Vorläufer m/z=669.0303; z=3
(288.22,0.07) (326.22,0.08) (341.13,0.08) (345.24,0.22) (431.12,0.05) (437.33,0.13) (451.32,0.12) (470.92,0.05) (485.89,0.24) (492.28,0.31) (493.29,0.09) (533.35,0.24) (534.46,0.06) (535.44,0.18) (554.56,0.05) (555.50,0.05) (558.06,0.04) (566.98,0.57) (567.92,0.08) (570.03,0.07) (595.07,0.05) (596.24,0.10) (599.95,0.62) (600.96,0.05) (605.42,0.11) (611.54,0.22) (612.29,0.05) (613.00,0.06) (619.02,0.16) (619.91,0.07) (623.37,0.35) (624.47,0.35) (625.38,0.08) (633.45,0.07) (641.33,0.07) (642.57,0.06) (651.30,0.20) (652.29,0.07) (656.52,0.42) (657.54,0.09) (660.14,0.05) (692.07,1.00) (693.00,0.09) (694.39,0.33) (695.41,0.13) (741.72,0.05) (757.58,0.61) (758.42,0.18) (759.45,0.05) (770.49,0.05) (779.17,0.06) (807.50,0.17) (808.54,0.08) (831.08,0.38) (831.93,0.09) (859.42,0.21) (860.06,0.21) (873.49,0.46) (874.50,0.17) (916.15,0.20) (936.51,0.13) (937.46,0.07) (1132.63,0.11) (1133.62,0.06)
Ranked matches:
* [+304.2071]-DLPQDPVELAMFGLR (99%)
Molecular formula: C84[13C]7H146N20[15N]2O26S; Calculated mass: 2004.0675 Da; Mass error: +0.8 ppm; Share of listed intensity explained: 70%; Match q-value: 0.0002; Species: Homo sapiens
Marked peaks:
288.22: y2
345.24: y3
437.33: b5 2+
485.89: b6 2+
492.28: y4
493.29: y4 13C
533.35: b2
534.46: b2 13C
535.44: b7 2+
566.98: y10 2+
599.95: b8 2+
605.42: y5-H2O
623.37: y5
656.52: b9 2+
692.07: b10 2+
694.39: y6
695.41: y6 13C
757.58: b11 2+
807.50: y7
808.54: y7 13C
831.08: b12 2+
859.42: b13 2+
873.49: b5
874.50: b5 13C
916.15: b14 2+
936.51: y8
937.46: y8 13C
1132.63: y10
1133.62: y10 13C

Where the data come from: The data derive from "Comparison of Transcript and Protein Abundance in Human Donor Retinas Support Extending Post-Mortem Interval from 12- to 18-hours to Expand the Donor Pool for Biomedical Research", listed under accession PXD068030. Species of origin: Homo sapiens. The sample: material: retina (macular punch inferior to fovea); mixed in multiplex: post-mortem interval 12 h and 18 h, 7 donors; fraction: high pH fraction 27% acetonitrile. Digestion protease: trypsin. Which instrument and fragmentation? Orbitrap Eclipse and CID. Fragment m/z values are accurate only to about 0.5.